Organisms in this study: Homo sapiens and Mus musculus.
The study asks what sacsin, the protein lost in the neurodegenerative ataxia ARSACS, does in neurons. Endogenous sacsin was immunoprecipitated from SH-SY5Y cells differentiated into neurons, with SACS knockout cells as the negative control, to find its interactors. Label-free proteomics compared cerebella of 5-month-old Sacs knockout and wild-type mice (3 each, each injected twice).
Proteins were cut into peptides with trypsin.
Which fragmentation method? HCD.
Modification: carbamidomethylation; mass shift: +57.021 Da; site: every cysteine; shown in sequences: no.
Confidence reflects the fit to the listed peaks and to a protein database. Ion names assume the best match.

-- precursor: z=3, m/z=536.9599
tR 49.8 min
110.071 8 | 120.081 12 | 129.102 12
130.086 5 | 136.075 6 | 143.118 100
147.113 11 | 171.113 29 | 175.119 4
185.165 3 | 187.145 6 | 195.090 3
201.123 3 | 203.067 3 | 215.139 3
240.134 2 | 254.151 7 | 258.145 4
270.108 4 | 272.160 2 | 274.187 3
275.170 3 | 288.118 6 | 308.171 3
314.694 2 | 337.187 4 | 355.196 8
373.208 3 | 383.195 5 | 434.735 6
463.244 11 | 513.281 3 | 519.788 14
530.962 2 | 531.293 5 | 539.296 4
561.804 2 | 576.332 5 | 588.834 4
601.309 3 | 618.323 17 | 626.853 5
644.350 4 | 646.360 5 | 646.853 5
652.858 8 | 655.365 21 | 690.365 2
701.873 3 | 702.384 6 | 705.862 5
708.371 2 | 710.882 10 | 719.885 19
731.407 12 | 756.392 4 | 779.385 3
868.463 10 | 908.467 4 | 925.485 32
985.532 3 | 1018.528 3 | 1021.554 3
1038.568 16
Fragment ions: imm H = 110.07, y1-H2O = 129.10, y1-NH3 = 130.09, a2 = 143.12, y1 = 147.11, b2 = 171.11, internal TI-CO = 187.15, internal GH = 195.09, internal LS = 201.12, internal TI = 215.14, y2-NH3 = 258.15, internal EGT-H2O = 270.11, a3 = 272.16, y2 = 275.17, internal EGT = 288.12, internal LGH = 308.17, y7++ = 434.74, y8++ = 463.24, y4-H2O = 513.28, y9++ = 519.79, precursor-H2O+++ = 530.96, y4 = 531.29, y10++ = 576.33, y5 = 618.32, y11++ = 626.85, y12-H2O++ = 646.36, y12-NH3++ = 646.85, y12++ = 655.37, y13-H2O++ = 710.88, y13++ = 719.89, y6 = 731.41, y7 = 868.46, y8 = 925.49, y9 = 1038.57
Rank 1: GLEGTILGHLSQQQK
Posterior probability: 99%
Mods: none; Precursor mass error: -3.3 ppm; Matched intensity: 76%; Measured neutral mass: 1607.858 Da; Stretches of unproven order: G1-L2